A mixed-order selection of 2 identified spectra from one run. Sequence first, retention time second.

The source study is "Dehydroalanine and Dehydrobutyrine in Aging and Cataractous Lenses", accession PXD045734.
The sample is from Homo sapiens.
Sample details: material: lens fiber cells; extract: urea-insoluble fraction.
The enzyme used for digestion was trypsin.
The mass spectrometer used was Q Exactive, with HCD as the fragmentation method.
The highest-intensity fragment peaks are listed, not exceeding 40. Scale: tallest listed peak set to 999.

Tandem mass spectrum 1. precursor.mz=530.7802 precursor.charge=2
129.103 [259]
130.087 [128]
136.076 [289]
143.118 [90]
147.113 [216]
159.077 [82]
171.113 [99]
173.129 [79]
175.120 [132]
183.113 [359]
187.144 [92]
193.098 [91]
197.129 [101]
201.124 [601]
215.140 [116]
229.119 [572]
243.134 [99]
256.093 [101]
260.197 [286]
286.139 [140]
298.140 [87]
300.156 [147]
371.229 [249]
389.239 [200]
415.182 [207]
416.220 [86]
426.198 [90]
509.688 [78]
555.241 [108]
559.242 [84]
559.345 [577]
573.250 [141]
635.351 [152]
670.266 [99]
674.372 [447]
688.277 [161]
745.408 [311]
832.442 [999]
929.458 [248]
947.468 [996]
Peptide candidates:
  IN(deam)SAN(deam)GLEIK | 99%
Ion assignments:
- y1, 147.113
- y2, 260.197
- y3, 389.239
- y5, 559.345
- y6, 674.372
- y7, 745.408
- y8, 832.442
- y9, 947.468
- b2, 229.119
- b6, 559.242
- y1-H2O, 129.103
- y1-NH3, 130.087
- y3-H2O, 371.229
- y9-H2O, 929.458
- b3-H2O, 298.140
- a2, 201.124
- int GL-CO, 143.118
- int SA, 159.077
- int GL, 171.113
- int LE-CO, 215.140
- int LE, 243.134
- int N(deam)GL, 286.139
- int GLE, 300.156
- int N(deam)GLE, 415.182
RT (min): 29.5

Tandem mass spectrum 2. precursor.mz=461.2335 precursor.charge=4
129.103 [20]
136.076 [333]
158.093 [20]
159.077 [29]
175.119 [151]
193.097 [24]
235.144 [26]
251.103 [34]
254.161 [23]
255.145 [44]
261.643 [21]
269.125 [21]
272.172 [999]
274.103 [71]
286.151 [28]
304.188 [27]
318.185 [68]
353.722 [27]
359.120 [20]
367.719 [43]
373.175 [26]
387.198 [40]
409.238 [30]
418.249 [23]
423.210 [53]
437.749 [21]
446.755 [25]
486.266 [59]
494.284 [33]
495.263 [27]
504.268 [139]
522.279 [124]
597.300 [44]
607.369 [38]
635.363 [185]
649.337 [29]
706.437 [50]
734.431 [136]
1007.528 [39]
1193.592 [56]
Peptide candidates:
  ERHVLVTGDAN(deam)YVDPR | 95%
Ion assignments:
- y1, 175.119
- y2, 272.172
- y3, 387.198
- y4, 486.266
- y5, 649.337
- b2, 286.151
- b3, 423.210
- b4, 522.279
- b4²⁺, 261.643
- b5, 635.363
- b5²⁺, 318.185
- b6, 734.431
- b6²⁺, 367.719
- b8²⁺, 446.755
- b9, 1007.528
- b9²⁺, 504.268
- b11, 1193.592
- b11²⁺, 597.300
- y1-NH3, 158.093
- y2-H2O, 254.161
- y2-NH3, 255.145
- b2-NH3, 269.125
- b7-H2O²⁺, 409.238
- b8-H2O²⁺, 437.749
- b9-H2O²⁺, 495.263
- a4, 494.284
- a5, 607.369
- a6, 706.437
- int TG, 159.077
- int TGD, 274.103
- int GDAN(deam), 359.120
- int VTGD, 373.175
- Imm-Y, 136.076
RT (min): 27.8